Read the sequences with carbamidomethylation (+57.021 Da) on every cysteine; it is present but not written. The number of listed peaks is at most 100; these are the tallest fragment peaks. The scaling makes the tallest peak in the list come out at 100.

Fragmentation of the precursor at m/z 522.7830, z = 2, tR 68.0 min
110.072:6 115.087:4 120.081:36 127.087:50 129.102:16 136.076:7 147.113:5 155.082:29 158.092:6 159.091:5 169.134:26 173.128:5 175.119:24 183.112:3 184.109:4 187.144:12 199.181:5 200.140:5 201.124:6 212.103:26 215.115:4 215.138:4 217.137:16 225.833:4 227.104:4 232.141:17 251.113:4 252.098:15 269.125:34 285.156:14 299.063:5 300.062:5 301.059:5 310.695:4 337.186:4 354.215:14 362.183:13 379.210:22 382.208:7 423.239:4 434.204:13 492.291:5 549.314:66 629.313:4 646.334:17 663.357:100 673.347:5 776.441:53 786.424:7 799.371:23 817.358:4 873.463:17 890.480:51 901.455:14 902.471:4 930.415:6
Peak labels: 175.119: y1+ +R, 232.141: y2+ +G, 379.210: y3+ +F, 492.291: y4+ +L, 549.314: y5+ +G, 663.357: y6+ +N, 776.441: y7+ +L, 890.480: y8+ +N, 155.082: b2+ +GP, 269.125: b3+ +N, 382.208: b4+ +L, 158.092: y1-NH3+, 215.115: y2-NH3+, 362.183: y3-NH3+, 646.334: y6-NH3+, 873.463: y8-NH3+, 251.113: b3-H2O+, 252.098: b3-NH3+, 127.087: a2+, 354.215: a4+, 184.109: internal-PN-CO, 212.103: internal-PN, 285.156: internal-LNG, 120.081: Imm-F
Peptide: GPNLNGLFGR (0.99)
Precursor error: +0.2 ppm
Share of listed intensity explained: 72%
Bond coverage: 8 of 9
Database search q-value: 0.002

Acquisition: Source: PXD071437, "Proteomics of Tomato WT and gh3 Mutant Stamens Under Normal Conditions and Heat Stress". Sample: Solanum lycopersicum. Digestion of the proteins employed trypsin. Measurements were performed with Q Exactive as the instrument.